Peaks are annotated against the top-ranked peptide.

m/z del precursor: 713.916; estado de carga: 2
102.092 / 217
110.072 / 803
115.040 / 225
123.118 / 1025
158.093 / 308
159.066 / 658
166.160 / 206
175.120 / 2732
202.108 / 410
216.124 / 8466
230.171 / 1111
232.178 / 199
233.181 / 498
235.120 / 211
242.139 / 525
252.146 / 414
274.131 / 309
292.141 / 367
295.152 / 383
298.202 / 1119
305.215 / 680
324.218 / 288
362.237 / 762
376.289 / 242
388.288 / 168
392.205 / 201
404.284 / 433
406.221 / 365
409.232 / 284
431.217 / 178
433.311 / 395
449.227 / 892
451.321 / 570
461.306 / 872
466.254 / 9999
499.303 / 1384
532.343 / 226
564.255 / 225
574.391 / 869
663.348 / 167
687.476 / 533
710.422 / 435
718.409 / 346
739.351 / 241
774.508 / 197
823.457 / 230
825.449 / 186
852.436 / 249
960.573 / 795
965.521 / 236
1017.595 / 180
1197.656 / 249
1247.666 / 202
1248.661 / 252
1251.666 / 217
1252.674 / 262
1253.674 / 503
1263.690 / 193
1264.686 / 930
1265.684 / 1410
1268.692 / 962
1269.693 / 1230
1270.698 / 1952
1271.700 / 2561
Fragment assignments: 175.120 -> y1+; 409.232 -> y3+; 466.254 -> y4+; 739.351 -> y7+; 852.436 -> y8+; 965.521 -> y9+; 362.237 -> b1+; 461.306 -> b2+; 574.391 -> b3+; 687.476 -> b4+; 774.508 -> b5+; 960.573 -> b7+; 1017.595 -> b8+; 158.093 -> y1-NH3+; 295.152 -> y2-NH3+; 392.205 -> y3-NH3+; 449.227 -> y4-NH3+; 564.255 -> y5-NH3+; 433.311 -> a2+; 292.141 -> internal-GPH; 110.072 -> immonium H; 305.215 -> cleaved tag
Assignment: [TMTpro]-GVLLSADGPHR at M+1
Conf.: 90%
Modified residues: a TMTpro tag on the N-terminus
Formula: C56[13C]7H105N17[15N]2O18
Matched intensity: 41%
Precursor neutral mass: 1425.817 Da (M+1 peak)
Stretches of unproven order: A6-D7, P9-H10

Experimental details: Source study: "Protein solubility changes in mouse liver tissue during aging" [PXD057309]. Organism: Mus musculus. Recorded for this sample: run type: fraction series; material: liver; fraction: 40. Digest: trypsin. Fragment spectra were generated by HCD and measured on Orbitrap Exploris 480.